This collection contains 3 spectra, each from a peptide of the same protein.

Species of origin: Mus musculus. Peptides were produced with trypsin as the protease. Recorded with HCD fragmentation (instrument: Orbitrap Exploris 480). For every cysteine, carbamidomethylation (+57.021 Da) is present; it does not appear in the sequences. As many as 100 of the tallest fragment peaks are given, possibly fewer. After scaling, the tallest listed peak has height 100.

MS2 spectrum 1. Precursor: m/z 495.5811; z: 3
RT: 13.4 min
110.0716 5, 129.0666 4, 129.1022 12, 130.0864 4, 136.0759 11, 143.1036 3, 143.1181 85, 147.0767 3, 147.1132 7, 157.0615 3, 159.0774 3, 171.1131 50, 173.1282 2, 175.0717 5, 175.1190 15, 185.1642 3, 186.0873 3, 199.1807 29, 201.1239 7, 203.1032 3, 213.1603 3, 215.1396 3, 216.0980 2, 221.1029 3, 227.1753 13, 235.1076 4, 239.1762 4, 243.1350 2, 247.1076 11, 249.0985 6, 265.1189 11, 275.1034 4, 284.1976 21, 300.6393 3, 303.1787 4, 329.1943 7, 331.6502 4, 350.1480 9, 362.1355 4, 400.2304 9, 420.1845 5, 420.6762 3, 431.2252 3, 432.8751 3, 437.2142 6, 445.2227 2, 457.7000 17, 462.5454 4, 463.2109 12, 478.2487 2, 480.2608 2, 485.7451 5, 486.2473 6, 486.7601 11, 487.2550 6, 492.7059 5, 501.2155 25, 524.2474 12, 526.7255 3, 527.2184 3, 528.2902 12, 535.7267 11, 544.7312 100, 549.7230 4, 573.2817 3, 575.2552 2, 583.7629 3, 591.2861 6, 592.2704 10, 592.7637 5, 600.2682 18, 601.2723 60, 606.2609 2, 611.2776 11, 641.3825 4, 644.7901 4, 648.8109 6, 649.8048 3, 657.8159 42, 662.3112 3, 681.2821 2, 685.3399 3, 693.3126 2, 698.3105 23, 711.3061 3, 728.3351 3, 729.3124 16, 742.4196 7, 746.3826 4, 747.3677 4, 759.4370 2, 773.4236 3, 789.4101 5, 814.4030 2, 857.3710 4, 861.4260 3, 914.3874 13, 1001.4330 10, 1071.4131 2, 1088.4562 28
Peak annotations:
mz,ion
175.1190,y1
303.1787,y2
463.2109,y3
600.2682,y4
300.6393,y4^2
729.3124,y5
857.3710,y6
914.3874,y7
457.7000,y7^2
1001.4330,y8
501.2155,y8^2
1088.4562,y9
544.7312,y9^2
601.2723,y10^2
657.8159,y11^2
171.1131,b2
284.1976,b3
711.3061,y5-H2O
420.1845,y6-H2O^2
420.6762,y6-NH3^2
492.7059,y8-NH3^2
535.7267,y9-H2O^2
592.2704,y10-H2O^2
592.7637,y10-NH3^2
648.8109,y11-H2O^2
143.1181,a2
147.0767,int. SS-CO
157.0615,int. SS-H2O
173.1282,int. LS-CO
175.0717,int. SS
185.1642,int. VL-CO
186.0873,int. GQ
199.1807,int. LL-CO
201.1239,int. LS
213.1603,int. VL
227.1753,int. LL
110.0716,immonium H
Sequence: AVLLSSGQEHCQR
Confidence in the match: very strong, 99%
Not ruled out: none found
Looks chimeric with: EYSSSFDR [z=2] - y3 437.2142, y4 524.2474, y5 611.2776, y6 698.3105

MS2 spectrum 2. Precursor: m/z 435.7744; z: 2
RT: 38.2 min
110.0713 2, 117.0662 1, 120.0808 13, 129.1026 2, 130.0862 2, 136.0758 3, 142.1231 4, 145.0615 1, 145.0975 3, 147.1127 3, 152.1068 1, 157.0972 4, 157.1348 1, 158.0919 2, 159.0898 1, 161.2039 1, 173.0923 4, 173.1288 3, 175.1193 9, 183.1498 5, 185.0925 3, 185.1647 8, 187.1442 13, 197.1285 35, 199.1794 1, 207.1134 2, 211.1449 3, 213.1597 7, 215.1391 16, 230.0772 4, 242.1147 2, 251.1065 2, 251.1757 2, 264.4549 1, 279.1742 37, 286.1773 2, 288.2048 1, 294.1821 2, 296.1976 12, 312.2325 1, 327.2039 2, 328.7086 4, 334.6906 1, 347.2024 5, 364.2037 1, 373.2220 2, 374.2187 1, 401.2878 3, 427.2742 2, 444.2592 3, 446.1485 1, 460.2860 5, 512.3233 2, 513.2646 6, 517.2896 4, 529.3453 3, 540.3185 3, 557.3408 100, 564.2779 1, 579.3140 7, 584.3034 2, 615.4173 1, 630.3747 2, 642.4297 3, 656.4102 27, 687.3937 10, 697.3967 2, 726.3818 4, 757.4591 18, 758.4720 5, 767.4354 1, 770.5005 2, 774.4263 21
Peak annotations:
mz,ion
175.1193,y1
347.2024,y3
460.2860,y4
557.3408,y5
279.1742,y5^2
656.4102,y6
328.7086,y6^2
757.4591,y7
215.1391,b2
158.0919,y1-NH3
540.3185,y5-NH3
197.1285,b2-H2O
296.1976,b3-H2O
187.1442,a2
145.0975,int. AT-CO
173.0923,int. AT
183.1498,int. PI-CO
211.1449,int. PI
286.1773,int. IAT
Sequence: ITVPIATR
Confidence in the match: very strong, 99%
Not ruled out: none found

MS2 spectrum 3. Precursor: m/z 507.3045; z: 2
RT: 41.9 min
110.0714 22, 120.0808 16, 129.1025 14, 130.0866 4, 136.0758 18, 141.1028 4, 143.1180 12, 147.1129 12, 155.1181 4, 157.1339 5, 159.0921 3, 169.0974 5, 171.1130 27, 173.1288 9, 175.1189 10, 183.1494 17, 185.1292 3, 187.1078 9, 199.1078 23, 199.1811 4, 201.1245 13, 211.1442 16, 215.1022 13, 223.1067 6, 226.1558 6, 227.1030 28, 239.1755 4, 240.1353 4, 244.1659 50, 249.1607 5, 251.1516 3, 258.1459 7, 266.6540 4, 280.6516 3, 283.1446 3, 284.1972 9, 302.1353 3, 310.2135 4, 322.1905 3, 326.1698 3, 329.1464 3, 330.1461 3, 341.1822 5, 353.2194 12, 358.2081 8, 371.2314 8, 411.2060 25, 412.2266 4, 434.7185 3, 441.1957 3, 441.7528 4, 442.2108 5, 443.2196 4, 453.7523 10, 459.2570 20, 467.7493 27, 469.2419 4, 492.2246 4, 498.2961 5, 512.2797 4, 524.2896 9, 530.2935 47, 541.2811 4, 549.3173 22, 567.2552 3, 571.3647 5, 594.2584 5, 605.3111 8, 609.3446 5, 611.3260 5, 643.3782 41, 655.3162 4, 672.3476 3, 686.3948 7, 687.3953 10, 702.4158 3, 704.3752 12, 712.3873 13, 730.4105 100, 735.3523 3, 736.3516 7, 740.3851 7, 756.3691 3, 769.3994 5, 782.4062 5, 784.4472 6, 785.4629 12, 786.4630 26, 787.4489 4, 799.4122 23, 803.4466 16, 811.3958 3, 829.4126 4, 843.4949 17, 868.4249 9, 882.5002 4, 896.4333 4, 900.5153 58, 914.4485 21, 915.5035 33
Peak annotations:
mz,ion
147.1129,y1
244.1659,y2
358.2081,y3
459.2570,y4
530.2935,y5
643.3782,y6
322.1905,y6^2
730.4105,y7
843.4949,y8
900.5153,y9
171.1130,b2
284.1972,b3
371.2314,b4
129.1025,y1-H2O
130.0866,y1-NH3
226.1558,y2-H2O
341.1822,y3-NH3
512.2797,y5-H2O
882.5002,y9-H2O
441.7528,y9-H2O^2
353.2194,b4-H2O
143.1180,a2
498.2961,prec-H2O^2
157.1339,int. LA-CO
173.1288,int. LS-CO
185.1292,int. LA
201.1245,int. LS
240.1353,int. GLS-H2O
258.1459,int. GLS
Sequence: LGLSLATNPK
Confidence in the match: very strong, 99%
Not ruled out: none found

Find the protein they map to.
Integrin alpha-11 (Itga11, P61622).

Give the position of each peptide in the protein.
LGLSLATNPK (105-114), AVLLSSGQEHCQR (719-731), ITVPIATR (1007-1014).

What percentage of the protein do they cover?
They account for 31 of the protein's 1188 residues (3%).